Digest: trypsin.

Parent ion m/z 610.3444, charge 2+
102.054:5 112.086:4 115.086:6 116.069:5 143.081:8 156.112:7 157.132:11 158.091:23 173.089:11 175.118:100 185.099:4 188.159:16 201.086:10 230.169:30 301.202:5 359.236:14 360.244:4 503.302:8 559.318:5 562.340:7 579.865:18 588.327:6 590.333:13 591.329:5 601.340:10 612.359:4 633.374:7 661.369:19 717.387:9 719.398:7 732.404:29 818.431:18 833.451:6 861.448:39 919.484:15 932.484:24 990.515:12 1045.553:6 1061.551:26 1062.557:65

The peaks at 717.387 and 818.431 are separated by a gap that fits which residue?
Here the gap is 101.044, a match for threonine (T) with its residue mass of 101.048.

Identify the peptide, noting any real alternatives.
(+229.16)-ATTSAAEAIR
Reliability: firm

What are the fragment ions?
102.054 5 immonium E
112.086 4 immonium R-NH3
115.086 6 internal AA-CO
116.069 5 none
143.081 8 internal AA
156.112 7 none
157.132 11 none
158.091 23 y1-NH3
173.089 11 none
175.118 100 y1
185.099 4 none
188.159 16 none
201.086 10 internal AE
230.169 30 intact tag
301.202 5 b1
359.236 14 y3
360.244 4 none
503.302 8 b3
559.318 5 y5
562.340 7 a4
579.865 18 none
588.327 6 none
590.333 13 b4
591.329 5 none
601.340 10 precursor-H2O++
612.359 4 none
633.374 7 a5
661.369 19 b5
717.387 9 y7
719.398 7 none
732.404 29 b6
818.431 18 y8
833.451 6 a7
861.448 39 b7
919.484 15 y9
932.484 24 b8
990.515 12 none
1045.553 6 none
1061.551 26 none
1062.557 65 none

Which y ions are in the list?
y1, y3, y5, y7, y8 and y9.

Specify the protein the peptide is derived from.
Glycerol-3-phosphate dehydrogenase [NAD(+)] (HaLaN_13893, A0A699ZDA2, Haematococcus lacustris), residues 68 to 77.